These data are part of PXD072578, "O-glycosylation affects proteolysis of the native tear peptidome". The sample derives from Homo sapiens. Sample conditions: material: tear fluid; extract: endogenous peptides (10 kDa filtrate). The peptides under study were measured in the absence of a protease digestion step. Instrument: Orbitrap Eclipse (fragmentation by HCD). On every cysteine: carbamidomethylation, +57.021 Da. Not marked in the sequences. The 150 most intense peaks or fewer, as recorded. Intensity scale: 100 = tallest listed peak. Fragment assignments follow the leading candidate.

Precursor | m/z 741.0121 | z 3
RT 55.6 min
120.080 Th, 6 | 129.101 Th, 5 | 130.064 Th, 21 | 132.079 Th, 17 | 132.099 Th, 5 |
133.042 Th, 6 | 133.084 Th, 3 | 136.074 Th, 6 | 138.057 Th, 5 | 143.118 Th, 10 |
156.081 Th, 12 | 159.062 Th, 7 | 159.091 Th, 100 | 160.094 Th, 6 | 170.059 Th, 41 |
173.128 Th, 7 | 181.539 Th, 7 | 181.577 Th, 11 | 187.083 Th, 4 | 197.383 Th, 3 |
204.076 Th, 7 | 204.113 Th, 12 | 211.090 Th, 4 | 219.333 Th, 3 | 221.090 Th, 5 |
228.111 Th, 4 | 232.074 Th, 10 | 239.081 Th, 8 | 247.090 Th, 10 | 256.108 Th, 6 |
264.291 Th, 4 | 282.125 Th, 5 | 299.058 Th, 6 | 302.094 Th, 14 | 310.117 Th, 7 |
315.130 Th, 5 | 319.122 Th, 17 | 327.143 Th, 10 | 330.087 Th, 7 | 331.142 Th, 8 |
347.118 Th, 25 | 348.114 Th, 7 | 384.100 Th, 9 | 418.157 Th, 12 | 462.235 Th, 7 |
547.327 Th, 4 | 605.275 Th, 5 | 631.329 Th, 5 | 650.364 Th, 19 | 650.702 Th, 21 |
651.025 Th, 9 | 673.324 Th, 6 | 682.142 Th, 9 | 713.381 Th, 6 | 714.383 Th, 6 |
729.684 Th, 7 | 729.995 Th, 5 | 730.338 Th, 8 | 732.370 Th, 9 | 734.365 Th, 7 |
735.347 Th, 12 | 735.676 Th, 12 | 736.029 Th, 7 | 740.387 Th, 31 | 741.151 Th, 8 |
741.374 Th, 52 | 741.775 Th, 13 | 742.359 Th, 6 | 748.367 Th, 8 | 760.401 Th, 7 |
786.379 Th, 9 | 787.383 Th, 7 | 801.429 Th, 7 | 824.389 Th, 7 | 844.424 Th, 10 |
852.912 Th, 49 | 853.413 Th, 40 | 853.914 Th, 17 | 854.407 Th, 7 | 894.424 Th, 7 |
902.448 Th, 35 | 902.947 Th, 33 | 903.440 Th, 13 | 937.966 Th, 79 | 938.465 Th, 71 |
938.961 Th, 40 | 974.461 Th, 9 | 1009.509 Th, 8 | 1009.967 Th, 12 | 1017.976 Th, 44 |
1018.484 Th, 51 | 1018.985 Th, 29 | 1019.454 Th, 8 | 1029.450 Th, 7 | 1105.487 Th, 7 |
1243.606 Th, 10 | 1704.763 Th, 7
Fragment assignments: 132.099 y1, 133.042 C(cam) immonium, 159.091 W immonium, 160.094 W immonium+i, 232.074 internal-CA, 315.130 internal-GEQ, 319.122 a2, 331.142 internal-CAV, 347.118 b2, 418.157 b3, 462.235 y4, 631.329 y10(2+), 735.347 p-NH3(3+), 735.676 p-NH3(3+)+i, 824.389 y13(2+), 852.912 y14(2+), 853.413 y14(2+)+i, 853.914 y14(2+)+2i, 902.448 y15(2+), 902.947 y15(2+)+i, 937.966 y16(2+), 938.465 y16(2+)+i, 938.961 y16(2+)+2i, 974.461 y8-H2O, 1017.976 y17(2+), 1018.484 y17(2+)+i, 1018.985 y17(2+)+2i
Proposed peptides:
1. WCAVGEQELRKCNQWSGL: fairly high
Modified residues: only the fixed ones
Chemical formula: C95H145N29O29S2
Mass error: -2.7 ppm
Backbone bonds with an ion: 8 of 17
Species: Homo sapiens
Measured neutral mass: 2220.014 Da
Residues whose order the peaks leave open: E6-E8, L9-Q14, W15-G17